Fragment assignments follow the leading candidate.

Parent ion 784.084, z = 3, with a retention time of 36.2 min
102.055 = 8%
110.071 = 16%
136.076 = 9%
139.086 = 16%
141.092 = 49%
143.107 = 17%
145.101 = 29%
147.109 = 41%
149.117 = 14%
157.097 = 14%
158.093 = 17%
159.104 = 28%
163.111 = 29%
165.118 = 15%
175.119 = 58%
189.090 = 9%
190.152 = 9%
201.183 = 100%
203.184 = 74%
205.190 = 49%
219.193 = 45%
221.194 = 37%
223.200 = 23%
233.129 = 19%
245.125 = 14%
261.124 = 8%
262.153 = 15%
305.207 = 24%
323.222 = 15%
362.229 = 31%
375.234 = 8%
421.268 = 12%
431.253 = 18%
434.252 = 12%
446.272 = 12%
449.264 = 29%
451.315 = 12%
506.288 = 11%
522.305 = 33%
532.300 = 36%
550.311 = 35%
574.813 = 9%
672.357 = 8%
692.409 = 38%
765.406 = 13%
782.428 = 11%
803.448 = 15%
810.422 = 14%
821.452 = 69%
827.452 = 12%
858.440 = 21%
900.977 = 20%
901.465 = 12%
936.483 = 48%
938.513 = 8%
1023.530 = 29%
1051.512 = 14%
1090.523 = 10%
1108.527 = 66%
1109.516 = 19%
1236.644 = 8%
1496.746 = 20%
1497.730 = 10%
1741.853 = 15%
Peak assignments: 102.055 E immonium, 136.076 Y immonium, 158.093 y1-NH3, 175.119 y1, 233.129 int(PY-CO), 245.125 y2-NH3, 261.124 int(PY), 262.153 y2, 362.229 b1, 375.234 y3, 421.268 a2, 431.253 b2-H2O, 449.264 b2, 522.305 y4, 532.300 b3-H2O, 550.311 b3, 692.409 y6, 765.406 b9++, 803.448 y7-H2O, 810.422 b5, 821.452 y7, 858.440 b11++, 900.977 y13++, 936.483 y8, 1051.512 y9, 1090.523 y10-H2O, 1108.527 y10
Peptide call: [iTRAQ8plex]-GSTPYK[iTRAQ8plex]GDDEGIFISR (0.99)
Modified residues: an iTRAQ 8-plex tag on the N-terminus and an iTRAQ 8-plex tag on K6 | Calculated monoisotopic mass: 2349.2426 Da | Matched intensity: 44% | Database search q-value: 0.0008 | Order taken from the database: P4-Y5

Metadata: organism=Capra hircus. Conditions of this sample: strain: Anhui white goat; material: ovary; itraq mix: prepubertal and pubertal ovaries. Digestion protease: trypsin. Instrument: Q Exactive HF.